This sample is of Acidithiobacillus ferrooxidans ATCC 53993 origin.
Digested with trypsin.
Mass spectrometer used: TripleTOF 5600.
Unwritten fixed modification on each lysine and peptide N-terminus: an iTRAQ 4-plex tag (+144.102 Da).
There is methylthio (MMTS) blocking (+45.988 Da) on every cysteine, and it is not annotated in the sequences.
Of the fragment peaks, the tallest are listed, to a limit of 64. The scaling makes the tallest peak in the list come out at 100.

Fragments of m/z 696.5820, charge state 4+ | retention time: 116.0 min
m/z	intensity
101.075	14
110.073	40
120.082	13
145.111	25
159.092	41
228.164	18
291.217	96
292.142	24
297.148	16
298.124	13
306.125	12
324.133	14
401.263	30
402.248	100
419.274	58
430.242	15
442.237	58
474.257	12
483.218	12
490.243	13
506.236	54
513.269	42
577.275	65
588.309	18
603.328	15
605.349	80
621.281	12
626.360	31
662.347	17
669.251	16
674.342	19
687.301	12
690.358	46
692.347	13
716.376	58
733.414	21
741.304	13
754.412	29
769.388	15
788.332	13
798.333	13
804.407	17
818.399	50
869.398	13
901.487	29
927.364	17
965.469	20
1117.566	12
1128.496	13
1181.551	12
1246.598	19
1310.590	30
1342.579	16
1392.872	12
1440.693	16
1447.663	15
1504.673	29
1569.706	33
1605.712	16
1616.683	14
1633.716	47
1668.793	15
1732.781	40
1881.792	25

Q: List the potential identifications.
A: M(ox)VDALQFSEEHGEVCPAQWEK - 0.90

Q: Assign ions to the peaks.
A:
  291.217 y1
  292.142 b1
  506.236 b3
  577.275 b4
  690.358 b5
  818.399 b6
  965.469 b7
  1181.551 b9
  1310.590 b10
  1447.663 b11
  1504.673 b12
  1633.716 b13
  1732.781 b14
  1881.792 b15
  402.248 y2-H2O
  716.376 y4-H2O
  442.237 b3-CH4SO
  626.360 b5-CH4SO
  754.412 b6-CH4SO
  901.487 b7-CH4SO
  1246.598 b10-CH4SO
  1616.683 b13-NH3
  1668.793 b14-CH4SO
  1605.712 a13
  110.073 immonium H
  120.082 immonium F
  159.092 immonium W

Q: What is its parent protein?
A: Thioredoxin peroxidase (A4H96_10430, A0A179BCX7), residues 157 to 177.

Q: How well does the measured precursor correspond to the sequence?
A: That is an error of +12.4 ppm, since the calculated m/z is 696.5734.

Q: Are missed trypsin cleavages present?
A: There are none.

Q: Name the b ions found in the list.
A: b1, b3, b4, b5, b6, b7, b9, b10, b11, b12, b13, b14 and b15.